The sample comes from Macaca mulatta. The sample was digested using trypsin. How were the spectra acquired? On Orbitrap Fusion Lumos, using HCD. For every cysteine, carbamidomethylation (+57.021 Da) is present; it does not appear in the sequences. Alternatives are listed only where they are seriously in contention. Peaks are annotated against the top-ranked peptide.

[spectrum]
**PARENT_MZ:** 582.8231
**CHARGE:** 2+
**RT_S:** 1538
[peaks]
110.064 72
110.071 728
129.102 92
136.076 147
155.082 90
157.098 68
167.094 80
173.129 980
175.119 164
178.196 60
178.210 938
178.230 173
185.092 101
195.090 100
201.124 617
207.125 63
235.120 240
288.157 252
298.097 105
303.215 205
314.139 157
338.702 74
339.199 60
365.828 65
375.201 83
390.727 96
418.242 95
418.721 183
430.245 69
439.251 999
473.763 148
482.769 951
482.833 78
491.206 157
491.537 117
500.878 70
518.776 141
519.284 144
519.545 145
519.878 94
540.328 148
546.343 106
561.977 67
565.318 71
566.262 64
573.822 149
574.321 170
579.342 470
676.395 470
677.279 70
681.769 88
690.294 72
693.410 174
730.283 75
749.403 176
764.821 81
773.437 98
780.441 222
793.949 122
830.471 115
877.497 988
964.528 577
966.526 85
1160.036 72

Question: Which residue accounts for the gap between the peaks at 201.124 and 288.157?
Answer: It works out to 87.033, which fits serine (S) (residue mass 87.032).

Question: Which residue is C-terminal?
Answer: The residue is lysine (K).

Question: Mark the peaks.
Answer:
303.215  y2 +RK
418.242  y3 +D
546.343  y4 +K
693.410  y5 +F
780.441  y6 +S
390.727  y6(2+)
877.497  y7 +P
439.251  y7(2+)
964.528  y8 +S
482.769  y8(2+)
201.124  b2 +SL
288.157  b3 +S
129.102  y1-H2O
430.245  y7-H2O(2+)
473.763  y8-H2O(2+)
173.129  a2
573.822  precursor-H2O(2+)
574.321  precursor-NH3(2+)
157.098  int(SP-CO)
185.092  int(SP)

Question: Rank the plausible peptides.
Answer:
#1 SLSPSFKDRK | 99%

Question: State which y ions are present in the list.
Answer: y2, y3, y4, y5, y6, y7 and y8.

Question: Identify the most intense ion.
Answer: The ion y7(2+) accounts for m/z 439.251: the last 7 residues (PSFKDRK), charge 2+.